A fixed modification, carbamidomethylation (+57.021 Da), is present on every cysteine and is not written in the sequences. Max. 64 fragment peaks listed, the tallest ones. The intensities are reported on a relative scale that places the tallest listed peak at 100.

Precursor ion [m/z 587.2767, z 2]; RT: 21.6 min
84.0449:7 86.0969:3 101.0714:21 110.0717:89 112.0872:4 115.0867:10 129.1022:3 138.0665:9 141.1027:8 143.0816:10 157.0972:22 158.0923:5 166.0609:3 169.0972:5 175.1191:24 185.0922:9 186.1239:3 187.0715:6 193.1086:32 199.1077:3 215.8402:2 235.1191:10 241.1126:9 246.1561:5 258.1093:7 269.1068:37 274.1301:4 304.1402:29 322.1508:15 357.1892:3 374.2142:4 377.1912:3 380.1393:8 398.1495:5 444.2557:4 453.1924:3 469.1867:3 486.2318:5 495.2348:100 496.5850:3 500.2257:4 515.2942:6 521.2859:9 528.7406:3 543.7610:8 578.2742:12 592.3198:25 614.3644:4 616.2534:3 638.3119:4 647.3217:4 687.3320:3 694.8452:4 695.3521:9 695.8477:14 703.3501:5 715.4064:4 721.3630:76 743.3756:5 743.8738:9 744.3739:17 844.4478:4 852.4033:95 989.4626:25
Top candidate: SPHMEAFQAR [0.99]
Modifications: none
Molecular formula: C50H76N16O15S
Monoisotopic mass: 1172.5397 Da
Share of listed intensity explained: 76%
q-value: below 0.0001
Residues whose order the peaks leave open: none
Explained peaks: 175.1191 [y1] | 246.1561 [y2] | 374.2142 [y3] | 521.2859 [y4] | 592.3198 [y5] | 721.3630 [y6] | 852.4033 [y7] | 989.4626 [y8] | 495.2348 [y8++] | 543.7610 [y9++] | 185.0922 [b2] | 322.1508 [b3] | 453.1924 [b4] | 500.2257 [b9++] | 158.0923 [y1-NH3] | 357.1892 [y3-NH3] | 703.3501 [y6-H2O] | 486.2318 [y8-H2O++] | 304.1402 [b3-H2O] | 157.0972 [a2] | 578.2742 [parent-H2O++] | 235.1191 [internal PH] | 241.1126 [internal HM-CO] | 269.1068 [internal HM] | 380.1393 [internal HME-H2O] | 398.1495 [internal HME] | 469.1867 [internal HMEA] | 84.0449 [E-H2O immonium] | 101.0714 [Q immonium] | 110.0717 [H immonium] | 112.0872 [R-NH3 immonium]

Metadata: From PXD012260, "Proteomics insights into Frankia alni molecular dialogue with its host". Derived from Frankia alni ACN14a. Sample details: strain: ACN14a. Digestion: trypsin. The measurements were made on Q Exactive.